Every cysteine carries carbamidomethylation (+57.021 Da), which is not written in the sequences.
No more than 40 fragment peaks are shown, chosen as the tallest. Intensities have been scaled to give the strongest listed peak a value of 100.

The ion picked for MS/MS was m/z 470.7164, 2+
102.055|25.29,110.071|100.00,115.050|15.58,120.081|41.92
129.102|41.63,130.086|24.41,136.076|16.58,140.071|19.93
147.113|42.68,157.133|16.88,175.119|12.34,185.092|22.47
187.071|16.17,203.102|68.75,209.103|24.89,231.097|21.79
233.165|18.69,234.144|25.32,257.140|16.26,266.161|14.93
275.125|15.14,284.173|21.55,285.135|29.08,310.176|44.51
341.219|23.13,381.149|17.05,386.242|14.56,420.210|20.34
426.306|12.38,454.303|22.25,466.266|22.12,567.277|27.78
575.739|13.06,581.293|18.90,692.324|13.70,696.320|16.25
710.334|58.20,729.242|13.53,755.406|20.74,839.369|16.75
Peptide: TEEDGVYK
Conf.: 99%
Chemical formula: C40H61N9O17
Calculated monoisotopic mass: 939.4185 Da
Mass error: -0.3 ppm
Intensity explained: 40%
Cleavages seen: 6 of 7
Neutral mass: 939.418 Da
Order taken from the database: G5-V6
Peak labels: E immonium at 102.055; y1-H2O at 129.102; y1-NH3 at 130.086; Y immonium at 136.076; y1 at 147.113; a2 at 203.102; b2 at 231.097; y2 at 310.176; y4 at 466.266; y5 at 581.293; y6-H2O at 692.324; y6 at 710.334; y7 at 839.369

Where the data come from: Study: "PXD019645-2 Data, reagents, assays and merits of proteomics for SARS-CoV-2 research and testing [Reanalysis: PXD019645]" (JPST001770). Protein digestion was performed with trypsin. MS instrument: Orbitrap Fusion Lumos.